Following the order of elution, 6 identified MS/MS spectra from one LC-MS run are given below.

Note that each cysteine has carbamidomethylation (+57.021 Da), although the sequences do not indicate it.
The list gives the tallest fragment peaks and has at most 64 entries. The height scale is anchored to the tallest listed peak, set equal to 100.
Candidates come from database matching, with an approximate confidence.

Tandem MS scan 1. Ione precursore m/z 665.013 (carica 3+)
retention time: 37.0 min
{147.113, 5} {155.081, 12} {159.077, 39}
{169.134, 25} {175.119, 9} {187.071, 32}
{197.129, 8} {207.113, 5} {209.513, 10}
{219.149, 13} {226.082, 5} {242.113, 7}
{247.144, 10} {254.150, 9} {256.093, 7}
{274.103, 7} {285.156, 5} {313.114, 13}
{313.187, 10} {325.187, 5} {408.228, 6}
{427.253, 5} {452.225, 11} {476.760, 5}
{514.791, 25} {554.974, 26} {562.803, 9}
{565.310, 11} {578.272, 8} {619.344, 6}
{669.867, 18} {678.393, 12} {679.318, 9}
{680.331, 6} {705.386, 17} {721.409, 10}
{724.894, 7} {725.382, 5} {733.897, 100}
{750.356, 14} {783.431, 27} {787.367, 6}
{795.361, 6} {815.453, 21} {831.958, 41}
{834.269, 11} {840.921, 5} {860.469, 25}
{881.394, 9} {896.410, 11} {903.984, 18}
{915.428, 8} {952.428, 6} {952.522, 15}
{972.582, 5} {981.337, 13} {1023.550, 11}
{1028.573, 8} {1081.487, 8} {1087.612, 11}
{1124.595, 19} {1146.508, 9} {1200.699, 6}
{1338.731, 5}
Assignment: DASGPVGATITAHHLLYNR, probability 99%
PTMs: none | Formula: C87H137N27O27 | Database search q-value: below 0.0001
Peak annotations:
  175.12 y1
  452.23 y3
  565.31 y4
  678.39 y5
  815.45 y6
  408.23 y6++
  476.76 y7++
  1023.55 y8
  1124.60 y9
  562.80 y9++
  619.34 y10++
  1338.73 y11
  669.87 y11++
  705.39 y12++
  733.90 y13++
  783.43 y14++
  831.96 y15++
  860.47 y16++
  903.98 y17++
  187.07 b2
  274.10 b3
  724.89 y13-H2O++
  725.38 y13-NH3++
  256.09 b3-H2O
  313.11 b4-H2O
  159.08 a2
  155.08 internal GP
  169.13 internal PV-CO
  197.13 internal PV
  242.11 internal SGP
  254.15 internal GPV
  325.19 internal PVGA

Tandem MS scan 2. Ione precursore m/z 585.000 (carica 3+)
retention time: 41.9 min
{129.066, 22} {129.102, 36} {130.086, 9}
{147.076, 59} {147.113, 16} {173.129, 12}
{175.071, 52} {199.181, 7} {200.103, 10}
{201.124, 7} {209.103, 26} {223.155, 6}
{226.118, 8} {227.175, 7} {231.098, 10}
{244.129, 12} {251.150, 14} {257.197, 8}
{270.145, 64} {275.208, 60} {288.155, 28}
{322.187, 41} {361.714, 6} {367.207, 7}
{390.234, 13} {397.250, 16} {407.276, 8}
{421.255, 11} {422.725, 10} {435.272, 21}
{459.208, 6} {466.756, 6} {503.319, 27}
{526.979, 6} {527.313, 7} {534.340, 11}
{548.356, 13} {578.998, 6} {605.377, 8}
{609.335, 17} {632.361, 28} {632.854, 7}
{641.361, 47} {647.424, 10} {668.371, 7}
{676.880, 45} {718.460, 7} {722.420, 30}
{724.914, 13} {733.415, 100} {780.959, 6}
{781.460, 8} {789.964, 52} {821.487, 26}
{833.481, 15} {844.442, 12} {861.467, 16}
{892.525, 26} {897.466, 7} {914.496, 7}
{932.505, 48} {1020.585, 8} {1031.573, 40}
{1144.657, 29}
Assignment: SSLLAHLVAQTELDKK, probability 99%
PTMs: none | Formula: C77H133N21O25 | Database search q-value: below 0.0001
Peak annotations:
  147.11 y1
  275.21 y2
  390.23 y3
  503.32 y4
  632.36 y5
  733.42 y6
  367.21 y6++
  861.47 y7
  932.51 y8
  466.76 y8++
  1031.57 y9
  1144.66 y10
  641.36 y11++
  676.88 y12++
  789.96 y14++
  526.98 y14+++
  833.48 y15++
  175.07 b2
  288.16 b3
  609.34 b6
  722.42 b7
  361.71 b7++
  821.49 b8
  892.53 b9
  1020.59 b10
  129.10 y1-H2O
  130.09 y1-NH3
  257.20 y2-H2O
  844.44 y7-NH3
  422.73 y7-NH3++
  914.50 y8-H2O
  632.85 y11-NH3++
  668.37 y12-NH3++
  724.91 y13-NH3++
  780.96 y14-H2O++
  270.15 b3-H2O
  147.08 a2
  579.00 prec-H2O+++
  173.13 internal SL-CO
  199.18 internal LL-CO
  200.10 internal AQ
  201.12 internal SL
  209.10 internal AH
  223.16 internal HL-CO
  227.18 internal LL
  231.10 internal TE
  244.13 internal DK
  251.15 internal HL
  322.19 internal LAH
  421.26 internal AHLV
  435.27 internal LLAH
  459.21 internal TELD
  527.31 y14+++ 13C
  781.46 y14-H2O++ 13C

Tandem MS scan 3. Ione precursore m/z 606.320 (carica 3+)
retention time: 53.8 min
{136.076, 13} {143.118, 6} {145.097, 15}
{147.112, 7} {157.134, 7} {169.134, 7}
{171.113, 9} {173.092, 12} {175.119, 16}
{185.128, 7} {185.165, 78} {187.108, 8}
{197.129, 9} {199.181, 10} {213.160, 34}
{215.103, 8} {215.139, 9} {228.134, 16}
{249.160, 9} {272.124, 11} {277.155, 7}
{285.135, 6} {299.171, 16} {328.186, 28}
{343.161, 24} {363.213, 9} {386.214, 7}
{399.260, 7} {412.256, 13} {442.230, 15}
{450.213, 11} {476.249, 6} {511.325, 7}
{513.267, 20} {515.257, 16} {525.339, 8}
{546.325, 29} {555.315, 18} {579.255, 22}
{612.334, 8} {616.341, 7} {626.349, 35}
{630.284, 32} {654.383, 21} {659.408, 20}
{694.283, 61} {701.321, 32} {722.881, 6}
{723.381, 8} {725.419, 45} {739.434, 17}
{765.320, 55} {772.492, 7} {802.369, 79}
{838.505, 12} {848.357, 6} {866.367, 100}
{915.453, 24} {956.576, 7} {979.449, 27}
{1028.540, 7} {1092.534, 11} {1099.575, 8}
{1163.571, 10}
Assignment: LVDVGAVALITADEQM[+15.9949]R, probability 99%
PTMs: oxidation on M16 | Formula: C77H133N21O27S | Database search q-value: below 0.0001
Peak annotations:
  175.12 y1
  450.21 y3
  579.26 y4
  694.28 y5
  765.32 y6
  866.37 y7
  979.45 y8
  1092.53 y9
  1163.57 y10
  213.16 b2
  328.19 b3
  555.32 b6
  654.38 b7
  725.42 b8
  838.51 b9
  386.21 y3-CH4SO
  515.26 y4-CH4SO
  630.28 y5-CH4SO
  701.32 y6-CH4SO
  802.37 y7-CH4SO
  848.36 y7-H2O
  915.45 y8-CH4SO
  1028.54 y9-CH4SO
  1099.58 y10-CH4SO
  185.17 a2
  143.12 internal AV-CO
  145.10 internal TA-CO
  157.13 internal AL-CO
  171.11 internal AV
  173.09 internal TA
  185.13 internal AL
  187.11 internal VD-CO
  197.13 internal IT-H2O
  215.10 internal VD
  215.14 internal IT
  228.13 internal VGA
  272.12 internal DVG
  299.17 internal GAVA
  343.16 internal DVGA
  399.26 internal ALIT
Probably co-isolated: LYAQVAVDPSLIGGVSVK/3 at m/z 606.01, with y1 147.11, b2 277.16, b4 476.25, y6 546.33, y7 659.41, y8 772.49, y10 956.58

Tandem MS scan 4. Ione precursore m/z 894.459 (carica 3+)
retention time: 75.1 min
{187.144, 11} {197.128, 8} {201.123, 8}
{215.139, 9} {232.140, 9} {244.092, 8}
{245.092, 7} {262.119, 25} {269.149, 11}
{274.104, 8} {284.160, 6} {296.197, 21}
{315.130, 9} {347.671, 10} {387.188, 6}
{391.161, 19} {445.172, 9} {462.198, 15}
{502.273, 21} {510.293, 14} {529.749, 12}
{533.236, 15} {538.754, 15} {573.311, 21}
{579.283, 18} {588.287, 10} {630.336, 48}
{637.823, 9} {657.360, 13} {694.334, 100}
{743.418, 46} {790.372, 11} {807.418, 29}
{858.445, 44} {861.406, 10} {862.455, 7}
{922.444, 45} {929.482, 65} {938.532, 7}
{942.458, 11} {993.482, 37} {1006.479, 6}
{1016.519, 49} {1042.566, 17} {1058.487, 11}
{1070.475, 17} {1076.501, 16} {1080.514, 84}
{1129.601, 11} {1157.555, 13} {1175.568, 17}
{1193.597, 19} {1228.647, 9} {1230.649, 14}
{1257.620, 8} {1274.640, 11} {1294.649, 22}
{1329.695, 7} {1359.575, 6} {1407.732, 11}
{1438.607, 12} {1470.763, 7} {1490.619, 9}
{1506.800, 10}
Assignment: FNEAASGLANTVVLTISADLPFAM[+15.9949]GR, probability 99%
PTMs: oxidation on M24 | Formula: C118H189N31O38S | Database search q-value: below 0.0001
Peak annotations:
  232.14 y2
  694.33 y6
  347.67 y6++
  807.42 y7
  922.44 y8
  993.48 y9
  1080.51 y10
  1193.60 y11
  1294.65 y12
  1407.73 y13
  1506.80 y14
  262.12 b2
  391.16 b3
  462.20 b4
  533.24 b5
  790.37 b8
  861.41 b9
  1076.50 b11
  1175.57 b12
  1274.64 b13
  630.34 y6-CH4SO
  743.42 y7-CH4SO
  858.45 y8-CH4SO
  929.48 y9-CH4SO
  1016.52 y10-CH4SO
  1129.60 y11-CH4SO
  1230.65 y12-CH4SO
  245.09 b2-NH3
  445.17 b4-NH3
  1058.49 b11-H2O
  1157.56 b12-H2O
  1257.62 b13-NH3
  1470.76 b15-H2O
  187.14 internal LT-CO
  197.13 internal LT-H2O
  201.12 internal TV
  215.14 internal LT
  244.09 internal NE
  274.10 internal SAD
  315.13 internal NEA
  387.19 internal ISAD

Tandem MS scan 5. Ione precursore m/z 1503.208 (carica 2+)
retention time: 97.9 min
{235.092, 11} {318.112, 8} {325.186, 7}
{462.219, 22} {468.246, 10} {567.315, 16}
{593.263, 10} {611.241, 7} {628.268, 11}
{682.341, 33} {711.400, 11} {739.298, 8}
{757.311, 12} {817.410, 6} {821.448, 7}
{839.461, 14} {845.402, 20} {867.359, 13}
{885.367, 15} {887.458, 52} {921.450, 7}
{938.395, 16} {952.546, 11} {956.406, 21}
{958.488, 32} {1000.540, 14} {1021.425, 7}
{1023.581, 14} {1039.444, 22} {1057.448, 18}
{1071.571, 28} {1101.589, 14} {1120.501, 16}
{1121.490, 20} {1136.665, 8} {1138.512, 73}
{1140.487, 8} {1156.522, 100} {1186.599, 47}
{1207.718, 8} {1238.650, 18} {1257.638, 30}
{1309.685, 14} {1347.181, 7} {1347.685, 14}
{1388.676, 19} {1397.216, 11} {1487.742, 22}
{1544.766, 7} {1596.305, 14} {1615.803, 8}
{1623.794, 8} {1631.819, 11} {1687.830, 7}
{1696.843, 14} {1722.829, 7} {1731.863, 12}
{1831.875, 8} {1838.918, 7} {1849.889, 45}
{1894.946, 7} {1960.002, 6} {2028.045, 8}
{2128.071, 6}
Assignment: EQAEGGGQQATVPAEGLVDYLIDAMVGASE, probability 90%
PTMs: none | Formula: C127H201N33O49S | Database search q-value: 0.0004
Peak annotations:
  235.09 y2
  462.22 y5
  593.26 y6
  1849.89 y18
  757.31 b8
  885.37 b9
  956.41 b10
  1057.45 b11
  1156.52 b12
  1722.83 b18
  1831.88 y18-H2O
  611.24 b7-H2O
  739.30 b8-H2O
  867.36 b9-H2O
  938.40 b10-H2O
  1039.44 b11-H2O
  1138.51 b12-H2O
  318.11 internal DAM
  468.25 internal PAEGL
  567.32 internal PAEGLV

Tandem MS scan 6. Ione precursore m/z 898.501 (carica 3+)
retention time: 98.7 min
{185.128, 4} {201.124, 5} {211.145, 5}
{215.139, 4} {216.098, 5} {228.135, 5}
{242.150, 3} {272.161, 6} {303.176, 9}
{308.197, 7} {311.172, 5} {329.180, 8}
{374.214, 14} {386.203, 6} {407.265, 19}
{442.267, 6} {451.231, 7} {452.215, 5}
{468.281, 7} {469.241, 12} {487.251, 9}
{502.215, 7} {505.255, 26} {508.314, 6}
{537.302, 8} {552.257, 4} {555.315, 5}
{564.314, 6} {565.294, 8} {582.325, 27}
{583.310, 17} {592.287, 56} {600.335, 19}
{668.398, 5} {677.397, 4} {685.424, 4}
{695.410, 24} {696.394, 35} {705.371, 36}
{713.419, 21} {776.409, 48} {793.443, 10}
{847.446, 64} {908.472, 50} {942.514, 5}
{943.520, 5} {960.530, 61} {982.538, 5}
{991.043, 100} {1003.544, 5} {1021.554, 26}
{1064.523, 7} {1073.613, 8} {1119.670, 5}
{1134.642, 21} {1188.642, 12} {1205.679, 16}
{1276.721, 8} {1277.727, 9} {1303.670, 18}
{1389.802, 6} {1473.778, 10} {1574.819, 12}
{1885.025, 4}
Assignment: SALNTLLPPLVTGLDDIIAALSMAQR, probability 99%
PTMs: none | Formula: C119H205N31O37S | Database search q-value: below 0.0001
Peak annotations:
  303.18 y2
  374.21 y3
  505.26 y4
  592.29 y5
  705.37 y6
  776.41 y7
  847.45 y8
  960.53 y9
  1073.61 y10
  1188.64 y11
  1303.67 y12
  1473.78 y14
  1574.82 y15
  942.51 y18++
  991.04 y19++
  272.16 b3
  386.20 b4
  487.25 b5
  600.34 b6
  713.42 b7
  1119.67 b11
  982.54 y19-NH3++
  469.24 b5-H2O
  582.33 b6-H2O
  583.31 b6-NH3
  695.41 b7-H2O
  696.39 b7-NH3
  793.44 b8-NH3
  685.42 a7
  185.13 internal AL
  201.12 internal VT
  211.15 internal LP
  215.14 internal TL
  216.10 internal NT
  228.14 internal LN
  308.20 internal LPP
  311.17 internal LNT-H2O
  329.18 internal LNT
  407.27 internal PPLV
  442.27 internal LNTL
  468.28 internal PLVTG
  508.31 internal PPLVT

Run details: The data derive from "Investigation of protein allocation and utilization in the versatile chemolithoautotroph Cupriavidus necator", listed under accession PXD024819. Derived from Cupriavidus necator H16. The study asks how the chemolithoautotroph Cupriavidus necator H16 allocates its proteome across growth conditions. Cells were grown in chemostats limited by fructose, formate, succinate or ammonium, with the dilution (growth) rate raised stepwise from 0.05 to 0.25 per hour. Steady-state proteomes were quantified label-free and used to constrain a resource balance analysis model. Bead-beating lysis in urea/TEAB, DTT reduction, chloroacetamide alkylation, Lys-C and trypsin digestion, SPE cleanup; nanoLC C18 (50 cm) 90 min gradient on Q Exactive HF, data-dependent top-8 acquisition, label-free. Sample conditions: strain: H16 (DSM 428); genome: GCA_000009285.2; material: whole cells; setting: chemostat steady state; medium: minimal medium, ammonium limitation (fructose carbon source); dilution rate: 0.20 per hour. Protease for the digest: trypsin. Fragment spectra were generated by HCD and measured on Q Exactive HF.